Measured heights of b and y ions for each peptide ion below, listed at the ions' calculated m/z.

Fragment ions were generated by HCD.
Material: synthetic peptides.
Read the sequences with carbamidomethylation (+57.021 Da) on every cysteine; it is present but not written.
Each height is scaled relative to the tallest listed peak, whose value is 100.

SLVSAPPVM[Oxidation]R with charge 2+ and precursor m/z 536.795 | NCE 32
175.119 6 y1+
201.123 70 b2+
300.192 15 b3+
308.168 33 y5++
343.686 4 y6++
387.224 4 b4+
458.261 2 b5+
518.276 10 y4+
615.328 100 y5+
686.365 17 y6+
773.397 56 y7+
872.466 16 y8+

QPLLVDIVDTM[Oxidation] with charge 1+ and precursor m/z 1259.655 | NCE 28
166.053 18 y1+
226.119 8 b2+
267.101 28 y2+
339.203 21 b3+
382.128 33 y3+
452.287 36 b4+
481.196 28 y4+
551.355 56 b5+
594.280 15 y5+
666.382 64 b6+
709.307 15 y6+
779.466 100 b7+
808.376 15 y7+
878.535 72 b8+
921.460 8 y8+
993.562 33 b9+
1094.609 28 b10+
1131.597 8 y10+

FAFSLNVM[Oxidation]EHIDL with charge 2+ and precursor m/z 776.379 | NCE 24
132.102 5 y1+
219.113 68 b2+
247.129 10 y2+
360.213 3 y3+
366.181 32 b3+
453.213 22 b4+
497.272 13 y4+
550.276 6 y9++
566.297 15 b5+
593.792 10 y10++
596.776 7 b10++
626.314 15 y5+
653.318 11 b11++
667.326 90 y11++
680.340 10 b6+
702.845 13 y12++
710.832 34 b12++
773.350 50 y6+
779.409 12 b7+
872.418 34 y7+
926.444 4 b8+
986.461 100 y8+
1055.487 5 b9+
1099.545 46 y9+
1186.577 82 y10+
1192.546 4 b10+
1333.646 38 y11+
1404.683 5 y12+

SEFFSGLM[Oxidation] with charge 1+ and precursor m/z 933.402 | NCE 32
166.053 100 y1+
217.082 44 b2+
279.137 40 y2+
336.159 24 y3+
364.150 51 b3+
423.191 42 y4+
511.219 4 b4+
570.259 9 y5+
655.272 7 b6+

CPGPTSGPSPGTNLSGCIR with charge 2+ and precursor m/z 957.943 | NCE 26
175.119 7 y1+
258.091 2 b2+
288.203 2 y2+
315.112 7 b3+
505.255 4 y4+
513.213 5 b5+
592.287 9 y5+
600.245 9 b6+
657.266 3 b7+
701.841 4 y14++
800.891 18 y16++
819.414 4 y7+
829.402 100 y17++
841.351 14 b9+
877.928 20 y18++
1074.536 38 y10+
1258.621 18 y12+
1315.642 22 y13+
1323.600 2 b14+
1402.674 12 y14+

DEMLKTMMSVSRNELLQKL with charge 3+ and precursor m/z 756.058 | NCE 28
245.077 83 b2+
260.197 100 y2+
376.117 83 b3+
388.255 17 y3+
489.201 33 b4+
825.439 83 y14++
826.876 50 b14++
883.418 67 b15++
889.487 67 y15++
939.960 67 b16++
946.029 50 y16++
1003.989 83 b17++
1011.549 17 y17++

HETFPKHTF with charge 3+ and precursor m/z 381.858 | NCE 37
166.086 48 y1+
267.109 100 b2+
267.134 7 y2+
368.156 51 b3+
404.193 13 y3+
515.225 12 b4+
629.341 5 y5+

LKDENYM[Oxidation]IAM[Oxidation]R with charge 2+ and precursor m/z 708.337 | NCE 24
175.119 5 y1+
242.186 57 b2+
357.213 19 b3+
393.191 24 y3+
486.256 10 b4+
506.276 14 y4+
600.299 14 b5+
651.794 38 y10++
653.311 19 y5+
763.362 5 b6+
816.374 14 y6+
910.398 5 b7+
930.417 24 y7+
1023.482 10 b8+
1059.460 24 y8+
1094.519 14 b9+
1174.487 100 y9+

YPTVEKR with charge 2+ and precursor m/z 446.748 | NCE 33
175.119 26 y1+
261.123 8 b2+
303.214 23 y2+
316.690 7 y5++
362.171 3 b3+
365.216 97 y6++
432.257 19 y3+
531.325 38 y4+
632.373 100 y5+
729.425 44 y6+

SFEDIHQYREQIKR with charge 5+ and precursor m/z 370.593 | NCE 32
175.119 64 y1+
235.108 6 b2+
303.214 21 y2+
374.212 3 y8+++
415.254 7 y6++
416.298 7 y3+
419.899 96 y9+++
429.193 1 b7++
457.593 6 y10+++
495.936 7 y11+++
496.785 46 y7++
538.950 2 y12+++
544.357 4 y4+
560.815 100 y8++
629.344 61 y9++
673.399 7 y5+
685.886 8 y10++
743.400 4 y11++

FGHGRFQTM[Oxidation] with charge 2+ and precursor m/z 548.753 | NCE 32
166.053 77 y1+
205.097 7 b2+
267.101 35 y2+
342.156 25 b3+
415.706 23 b7++
446.708 100 y7++
466.230 18 b8++
475.219 41 y8++
555.279 11 b5+
698.329 7 y5+
702.347 6 b6+
755.350 79 y6+
830.406 27 b7+
892.409 11 y7+
931.453 14 b8+
949.431 9 y8+

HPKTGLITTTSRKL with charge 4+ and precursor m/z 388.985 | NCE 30
132.102 7 y1+
232.634 7 b4++
235.119 41 b2+
252.169 4 y4++
260.197 4 y2+
302.692 15 y5++
317.687 15 b6++
353.216 30 y6++
363.214 11 b3+
374.229 13 b7++
403.740 61 y7++
416.298 4 y3+
424.753 7 b8++
460.282 22 y8++
464.262 4 b4+
472.624 15 y13+++
474.612 7 b13+++
475.277 7 b9++
503.330 72 y4+
516.824 4 y9++
521.283 7 b5+
545.335 9 y10++
595.859 9 y11++
604.378 100 y5+
634.367 22 b6+
659.906 11 y12++
705.425 65 y6+
806.473 61 y7+
919.557 7 y8+

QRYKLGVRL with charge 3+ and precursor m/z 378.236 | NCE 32
132.102 6 y1+
222.650 1 y4++
285.167 10 b2+
288.203 2 y2+
345.208 4 b5++
387.271 6 y3+
444.293 100 y4+
502.822 4 y8++
557.377 32 y5+
576.325 24 b4+
685.472 1 y6+